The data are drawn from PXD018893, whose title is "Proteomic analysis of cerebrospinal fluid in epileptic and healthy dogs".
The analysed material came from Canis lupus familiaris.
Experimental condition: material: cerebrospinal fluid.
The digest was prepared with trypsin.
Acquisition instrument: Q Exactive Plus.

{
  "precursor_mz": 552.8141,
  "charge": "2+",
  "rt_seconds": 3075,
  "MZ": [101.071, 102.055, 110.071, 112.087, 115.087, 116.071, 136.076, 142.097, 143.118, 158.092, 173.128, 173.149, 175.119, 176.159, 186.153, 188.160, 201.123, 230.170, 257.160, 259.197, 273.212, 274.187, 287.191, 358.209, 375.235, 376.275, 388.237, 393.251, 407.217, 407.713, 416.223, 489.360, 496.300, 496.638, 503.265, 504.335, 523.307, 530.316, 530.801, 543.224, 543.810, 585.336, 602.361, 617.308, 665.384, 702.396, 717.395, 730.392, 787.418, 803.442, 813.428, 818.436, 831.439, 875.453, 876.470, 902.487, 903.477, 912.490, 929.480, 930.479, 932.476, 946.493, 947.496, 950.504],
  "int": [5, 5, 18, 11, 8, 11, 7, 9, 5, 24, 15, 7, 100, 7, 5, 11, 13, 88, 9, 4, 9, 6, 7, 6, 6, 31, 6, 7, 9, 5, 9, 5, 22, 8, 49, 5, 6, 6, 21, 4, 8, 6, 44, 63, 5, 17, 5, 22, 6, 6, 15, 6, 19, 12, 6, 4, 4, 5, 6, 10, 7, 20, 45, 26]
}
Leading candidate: (tmt)-GTDNITVR
Chance of being right: 99%
Theoretical neutral mass: 1103.6138 Da
Mass error: -0.1 ppm
Share of listed intensity explained: 59%
Cleavages seen: 7 of 7
Protein: Limbic system associated membrane protein (LSAMP, A0A8P0SWX5)
Residues: 37-44
Organism: Canis lupus
Order not fixed by the main ion series: none
Peak annotations: 112.087 is immonium R-NH3, 158.092 is y1-NH3, 173.128 is TV-CO internal, 175.119 is y1, 201.123 is TV internal, 230.170 is cleaved tag, 257.160 is y2-NH3, 259.197 is a1, 274.187 is y2, 287.191 is b1, 358.209 is y3-NH3, 375.235 is y3, 388.237 is b2, 503.265 is b3, 543.810 is precursor-H2O²⁺, 585.336 is y5-NH3, 602.361 is y5, 617.308 is b4, 702.396 is a5, 717.395 is y6, 730.392 is b5, 803.442 is a6, 813.428 is b6-H2O, 818.436 is y7, 831.439 is b6, 912.490 is b7-H2O